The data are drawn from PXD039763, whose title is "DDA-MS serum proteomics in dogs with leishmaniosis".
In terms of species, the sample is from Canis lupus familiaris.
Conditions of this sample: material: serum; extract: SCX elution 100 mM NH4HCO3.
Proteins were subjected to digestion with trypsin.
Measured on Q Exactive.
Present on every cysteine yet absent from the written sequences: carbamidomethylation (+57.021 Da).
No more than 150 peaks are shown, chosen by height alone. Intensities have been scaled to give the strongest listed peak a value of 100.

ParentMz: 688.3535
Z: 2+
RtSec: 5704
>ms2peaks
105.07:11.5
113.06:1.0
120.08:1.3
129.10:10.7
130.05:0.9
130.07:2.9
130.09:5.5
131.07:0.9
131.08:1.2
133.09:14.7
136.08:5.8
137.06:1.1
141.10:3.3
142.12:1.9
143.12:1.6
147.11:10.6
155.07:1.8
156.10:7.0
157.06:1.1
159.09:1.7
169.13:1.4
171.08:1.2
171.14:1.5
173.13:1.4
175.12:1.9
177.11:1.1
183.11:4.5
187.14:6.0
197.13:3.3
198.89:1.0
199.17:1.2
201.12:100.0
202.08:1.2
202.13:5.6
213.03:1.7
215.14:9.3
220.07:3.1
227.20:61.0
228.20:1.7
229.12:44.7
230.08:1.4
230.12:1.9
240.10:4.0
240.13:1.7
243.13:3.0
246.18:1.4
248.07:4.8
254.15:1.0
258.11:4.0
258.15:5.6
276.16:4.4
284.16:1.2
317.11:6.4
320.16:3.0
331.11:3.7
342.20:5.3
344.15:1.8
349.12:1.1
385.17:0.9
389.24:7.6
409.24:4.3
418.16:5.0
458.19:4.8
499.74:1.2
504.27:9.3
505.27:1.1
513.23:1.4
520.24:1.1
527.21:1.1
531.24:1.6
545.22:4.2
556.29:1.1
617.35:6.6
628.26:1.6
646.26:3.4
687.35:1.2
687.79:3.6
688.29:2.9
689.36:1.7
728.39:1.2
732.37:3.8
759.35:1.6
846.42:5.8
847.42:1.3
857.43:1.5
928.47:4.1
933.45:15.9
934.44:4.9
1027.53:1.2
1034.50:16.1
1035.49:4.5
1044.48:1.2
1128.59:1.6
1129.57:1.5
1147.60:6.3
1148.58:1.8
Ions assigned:
201.12 → a2
229.12 → b2
1034.50 → y9
933.45 → y8
129.10 → y1-H2O
147.11 → y1
215.14 → int(LT)
504.27 → y4
389.24 → y3
617.35 → y5
317.11 → int(SND)
1147.60 → y10
187.14 → int(LT-CO)
846.42 → y7
258.15 → y2-H2O
202.13 → a2 M+1
130.09 → y1-NH3
342.20 → b3
418.16 → int(TSND)
458.19 → int(NDID)
276.16 → y2
732.37 → y6
197.13 → int(LT-H2O)
243.13 → int(IE)
230.12 → b2 M+1
344.15 → int(DID)
759.35 → b7
1129.57 → y10-H2O
230.08 → int(ND)
847.42 → y7 M+1
202.08 → int(SN)
505.27 → y4 M+1
Proposed sequence: DILTSNDIDIEK (confidence 0.99)
Modified residues: none
Calculated mass: 1374.6878 Da
Mass error: +3.3 ppm
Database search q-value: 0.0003
Order not fixed by the main ion series: D1-I2